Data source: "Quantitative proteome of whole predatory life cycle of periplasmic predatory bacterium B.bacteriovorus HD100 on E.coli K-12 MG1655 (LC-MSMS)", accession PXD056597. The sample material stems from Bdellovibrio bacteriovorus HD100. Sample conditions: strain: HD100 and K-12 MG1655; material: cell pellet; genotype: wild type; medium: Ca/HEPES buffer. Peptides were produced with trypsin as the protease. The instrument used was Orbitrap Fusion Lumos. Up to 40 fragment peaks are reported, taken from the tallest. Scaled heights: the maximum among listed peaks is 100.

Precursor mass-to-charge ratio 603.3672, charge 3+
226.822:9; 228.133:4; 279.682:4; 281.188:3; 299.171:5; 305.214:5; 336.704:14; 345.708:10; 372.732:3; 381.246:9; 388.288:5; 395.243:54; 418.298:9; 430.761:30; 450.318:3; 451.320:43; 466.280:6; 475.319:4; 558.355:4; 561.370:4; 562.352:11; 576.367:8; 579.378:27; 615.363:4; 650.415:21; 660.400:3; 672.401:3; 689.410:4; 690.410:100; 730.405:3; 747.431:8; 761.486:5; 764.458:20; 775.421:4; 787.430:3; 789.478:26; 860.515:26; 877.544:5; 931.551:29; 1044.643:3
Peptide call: [TMTpro]-IGTNVAALNAQK[TMTpro]
Confidence in the match: high, 99%
Modified residues: a TMTpro tag on the N-terminus and a TMTpro tag on K12 | Calculated monoisotopic mass: 1807.0813 Da | Intensity explained: 75% | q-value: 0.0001 | Residues whose order the peaks leave open: none
Assigned peaks: {"y1 +K[TMTpro]": 451.320, "y2 +Q": 579.378, "y3 +A": 650.415, "y4 +N": 764.458, "y5 +L": 877.544, "b1 +[TMTpro]-I": 418.298, "b2 +G": 475.319, "b3 +T": 576.367, "b4 +N": 690.410, "b5 +V": 789.478, "b6 +A": 860.515, "b7 +A": 931.551, "b8 +L": 1044.643, "y2-H2O": 561.370, "y2-NH3": 562.352, "y4-NH3": 747.431, "y5-NH3++": 430.761, "y6-NH3++": 466.280, "b3-H2O": 558.355, "b4-H2O": 672.401, "a5": 761.486, "LN internal": 228.133, "ALN internal": 299.171, "whole tag": 305.214}